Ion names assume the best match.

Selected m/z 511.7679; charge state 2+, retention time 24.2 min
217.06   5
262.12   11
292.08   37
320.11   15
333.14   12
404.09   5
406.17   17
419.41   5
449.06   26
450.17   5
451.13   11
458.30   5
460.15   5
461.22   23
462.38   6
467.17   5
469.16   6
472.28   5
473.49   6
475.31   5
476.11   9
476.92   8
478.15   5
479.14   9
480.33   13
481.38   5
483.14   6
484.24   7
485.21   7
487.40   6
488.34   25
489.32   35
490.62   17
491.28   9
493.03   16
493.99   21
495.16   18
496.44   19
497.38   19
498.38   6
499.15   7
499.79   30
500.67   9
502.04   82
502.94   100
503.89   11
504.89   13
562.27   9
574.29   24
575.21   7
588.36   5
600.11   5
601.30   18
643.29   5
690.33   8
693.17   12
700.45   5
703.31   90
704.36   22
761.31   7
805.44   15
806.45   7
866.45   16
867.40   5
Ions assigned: {"262.12": "y2+", "333.14": "y3+", "461.22": "y4+", "574.29": "y5+", "703.31": "y6+", "866.45": "y7+", "320.11": "b2+", "449.06": "b3+", "562.27": "b4+", "690.33": "b5+", "761.31": "b6+", "292.08": "a2+", "502.94": "precursor-H2O++", "450.17": "b3+ 13C", "462.38": "y4+ 13C", "575.21": "y5+ 13C", "704.36": "y6+ 13C", "867.40": "y7+ 13C"}
Plausible peptides: {"(cam)-VYELQASR": 0.70}
Measured neutral mass: 1021.521 Da

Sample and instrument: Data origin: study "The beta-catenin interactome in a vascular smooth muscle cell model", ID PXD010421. Sample organism: Rattus norvegicus. Experimental condition: strain: A10 (ATCC CRL-1476); material: aortic vascular smooth muscle cells; medium: high glucose DMEM with 10% fetal bovine serum; treatment: rabbit serum control pull-down; extract: immunoprecipitate eluate. Proteolysis: trypsin. Spectra from LTQ Orbitrap Elite, fragmentation method CID. Fragments were measured at unit resolution, so match them within 0.5 m/z.